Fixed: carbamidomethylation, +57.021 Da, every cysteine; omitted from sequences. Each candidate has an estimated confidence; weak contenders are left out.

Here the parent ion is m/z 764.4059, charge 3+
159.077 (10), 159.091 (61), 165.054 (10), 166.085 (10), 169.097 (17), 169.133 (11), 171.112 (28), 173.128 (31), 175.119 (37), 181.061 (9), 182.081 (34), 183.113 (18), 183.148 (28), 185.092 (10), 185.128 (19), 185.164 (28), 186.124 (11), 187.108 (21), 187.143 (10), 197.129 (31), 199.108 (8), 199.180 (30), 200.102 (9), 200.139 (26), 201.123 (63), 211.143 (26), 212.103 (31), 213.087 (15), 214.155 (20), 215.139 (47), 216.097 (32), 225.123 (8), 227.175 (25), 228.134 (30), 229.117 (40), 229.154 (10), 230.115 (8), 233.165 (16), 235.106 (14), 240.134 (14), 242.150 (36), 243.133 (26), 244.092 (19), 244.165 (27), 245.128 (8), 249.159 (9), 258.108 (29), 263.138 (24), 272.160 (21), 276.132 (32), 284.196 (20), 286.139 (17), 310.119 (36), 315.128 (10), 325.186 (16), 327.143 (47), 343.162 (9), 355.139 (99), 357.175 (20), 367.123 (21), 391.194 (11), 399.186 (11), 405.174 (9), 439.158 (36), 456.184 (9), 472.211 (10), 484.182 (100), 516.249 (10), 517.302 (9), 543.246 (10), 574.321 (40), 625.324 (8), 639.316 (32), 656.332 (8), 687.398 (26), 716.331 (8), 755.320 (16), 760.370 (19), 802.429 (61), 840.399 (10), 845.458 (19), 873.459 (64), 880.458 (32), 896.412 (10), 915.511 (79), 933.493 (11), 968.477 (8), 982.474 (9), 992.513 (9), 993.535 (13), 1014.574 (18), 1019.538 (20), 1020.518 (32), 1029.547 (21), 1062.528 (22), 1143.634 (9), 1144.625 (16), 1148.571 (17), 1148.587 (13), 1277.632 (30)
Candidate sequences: {"SQGSRPFIFQEVIDLGGEAIK": "confident, 99%"}
PTMs: none; Chemical formula: C103H163N27O32; Calculated monoisotopic mass: 2290.1957 Da; Precursor error: +0.1 ppm; Backbone bonds with an ion: 12 of 20; Specificity: one end was not made by the enzyme
What each peak is: 915.51 -> y9, 873.46 -> b8, 802.43 -> y8, 574.32 -> y6, 1020.52 -> b9, 216.10 -> b2, 639.32 -> b11++, 228.13 -> internal LGG, 1277.63 -> b11, 258.11 -> internal GEA, 687.40 -> y7, 1029.55 -> y19-H2O++, 357.18 -> internal QEV, 845.46 -> a8, 760.37 -> b7, 244.09 -> internal GGE, 1014.57 -> y10, 286.14 -> internal DLG, 1148.59 -> b10, 516.25 -> b5, 315.13 -> internal GGEA, 405.17 -> internal FQE, 1143.63 -> y11, 517.30 -> y5, 343.16 -> internal DLGG, 245.13 -> a3

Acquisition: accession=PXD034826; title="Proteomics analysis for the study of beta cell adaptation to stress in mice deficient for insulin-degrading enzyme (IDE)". The biological material was derived from Mus musculus. Experimental condition: strain: NOD; material: pancreatic islets. Protein cleavage by trypsin. Measurements were performed with timsTOF as the instrument. Processing: isotope clusters collapsed and converted to charge 1; other peaks left as measured.